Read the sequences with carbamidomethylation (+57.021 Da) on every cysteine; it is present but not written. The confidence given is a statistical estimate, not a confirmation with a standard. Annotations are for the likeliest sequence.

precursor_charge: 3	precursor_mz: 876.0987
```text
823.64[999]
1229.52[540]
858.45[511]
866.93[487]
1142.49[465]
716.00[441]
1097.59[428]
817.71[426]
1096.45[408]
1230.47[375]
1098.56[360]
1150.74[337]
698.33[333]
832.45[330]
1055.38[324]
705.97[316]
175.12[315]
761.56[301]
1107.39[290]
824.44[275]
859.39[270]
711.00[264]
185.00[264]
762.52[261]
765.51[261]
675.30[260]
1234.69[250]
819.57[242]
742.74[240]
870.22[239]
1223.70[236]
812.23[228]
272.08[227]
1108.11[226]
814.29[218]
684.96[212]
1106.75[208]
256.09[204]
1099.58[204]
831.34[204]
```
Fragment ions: none
Top hit: none found

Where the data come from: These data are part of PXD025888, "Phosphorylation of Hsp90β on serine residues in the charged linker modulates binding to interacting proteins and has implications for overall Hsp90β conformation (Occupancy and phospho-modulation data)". Sample species: Homo sapiens. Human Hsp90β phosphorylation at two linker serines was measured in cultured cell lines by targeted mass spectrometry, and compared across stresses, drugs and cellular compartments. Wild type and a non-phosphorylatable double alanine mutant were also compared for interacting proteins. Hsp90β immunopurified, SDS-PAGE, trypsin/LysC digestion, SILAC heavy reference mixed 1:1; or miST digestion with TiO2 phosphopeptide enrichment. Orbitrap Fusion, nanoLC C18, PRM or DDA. Spectra were acquired on Orbitrap Fusion. Expect fragment mass errors of up to 0.5 m/z.